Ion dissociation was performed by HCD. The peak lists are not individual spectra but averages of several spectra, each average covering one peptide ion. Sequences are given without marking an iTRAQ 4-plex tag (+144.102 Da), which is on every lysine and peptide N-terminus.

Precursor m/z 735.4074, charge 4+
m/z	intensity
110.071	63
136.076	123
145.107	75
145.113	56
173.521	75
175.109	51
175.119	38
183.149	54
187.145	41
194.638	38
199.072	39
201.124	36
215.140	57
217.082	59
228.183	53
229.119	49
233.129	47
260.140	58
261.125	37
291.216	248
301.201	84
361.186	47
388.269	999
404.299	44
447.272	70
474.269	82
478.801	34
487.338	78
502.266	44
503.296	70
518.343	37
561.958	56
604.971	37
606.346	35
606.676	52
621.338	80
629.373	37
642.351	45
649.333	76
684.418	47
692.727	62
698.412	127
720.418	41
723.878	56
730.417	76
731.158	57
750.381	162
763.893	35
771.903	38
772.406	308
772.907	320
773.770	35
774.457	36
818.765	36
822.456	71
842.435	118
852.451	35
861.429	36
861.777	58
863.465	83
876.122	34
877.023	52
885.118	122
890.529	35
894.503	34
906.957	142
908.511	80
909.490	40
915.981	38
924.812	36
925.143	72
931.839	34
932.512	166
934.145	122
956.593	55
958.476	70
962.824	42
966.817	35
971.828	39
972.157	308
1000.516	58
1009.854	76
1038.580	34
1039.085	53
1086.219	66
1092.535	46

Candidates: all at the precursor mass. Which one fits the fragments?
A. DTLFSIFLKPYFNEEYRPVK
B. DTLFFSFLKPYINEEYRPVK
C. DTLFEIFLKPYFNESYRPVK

C

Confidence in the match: confident, 98%
Fragment ions:
- y11^2+i, 772.907
- y11^2, 772.406
- y1, 291.216
- b5, 750.381
- b9^2, 698.412
- imm(Y), 136.076
- b6, 863.465
- b3, 474.269
- b4, 621.338
- y12^2, 908.511
- y3, 487.338
- y15^3, 730.417
- tag ion, 145.107
- y17^3, 822.456
- y6^2, 447.272
- y14^3, 692.727
- b1, 260.140
- p-NH3^4, 731.158
- y10^2, 723.878
- y14^2+i, 1039.085
- b2, 361.186
- y9^2, 642.351
- y11-NH3^2, 763.893
- y14^2, 1038.580